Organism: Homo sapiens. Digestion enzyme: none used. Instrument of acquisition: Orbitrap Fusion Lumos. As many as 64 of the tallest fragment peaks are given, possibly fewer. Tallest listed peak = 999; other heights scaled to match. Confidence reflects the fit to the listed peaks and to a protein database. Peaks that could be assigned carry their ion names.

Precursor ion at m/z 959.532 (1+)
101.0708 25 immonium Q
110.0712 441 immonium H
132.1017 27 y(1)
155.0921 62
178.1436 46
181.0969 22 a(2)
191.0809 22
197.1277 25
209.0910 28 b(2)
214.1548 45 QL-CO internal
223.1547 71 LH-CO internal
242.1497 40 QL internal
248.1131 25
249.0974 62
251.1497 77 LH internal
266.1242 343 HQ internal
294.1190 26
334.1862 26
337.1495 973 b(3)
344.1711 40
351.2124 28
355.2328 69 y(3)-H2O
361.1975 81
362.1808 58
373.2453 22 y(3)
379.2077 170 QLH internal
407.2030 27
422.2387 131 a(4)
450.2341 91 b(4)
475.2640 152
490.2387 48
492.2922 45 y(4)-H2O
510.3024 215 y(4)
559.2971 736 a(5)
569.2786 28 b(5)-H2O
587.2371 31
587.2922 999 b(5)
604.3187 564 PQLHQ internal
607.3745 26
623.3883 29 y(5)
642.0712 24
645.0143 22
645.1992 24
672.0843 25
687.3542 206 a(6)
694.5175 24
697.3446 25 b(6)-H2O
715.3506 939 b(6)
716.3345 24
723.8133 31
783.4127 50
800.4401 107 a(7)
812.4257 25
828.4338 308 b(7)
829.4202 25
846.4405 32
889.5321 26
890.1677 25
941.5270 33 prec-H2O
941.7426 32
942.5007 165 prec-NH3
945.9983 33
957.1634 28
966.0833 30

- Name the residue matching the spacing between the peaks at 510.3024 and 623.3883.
  The peaks are 113.0859 apart, matching leucine or isoleucine (L/I) with residue mass 113.0841.

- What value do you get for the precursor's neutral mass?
  The value is 958.525 Da, the product of (m/z − 1.00728) and 1.

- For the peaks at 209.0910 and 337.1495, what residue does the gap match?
  Difference 128.0585, in line with glutamine (Q) (residue mass 128.0586).

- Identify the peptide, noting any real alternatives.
  1. (-17.03)-QPQLHQLL [0.99]

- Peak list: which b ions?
  b2, b3, b4, b5, b6 and b7.

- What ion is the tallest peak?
  That peak, m/z 587.2922, is b(5): the first 5 residues (QPQLH), charge 1+.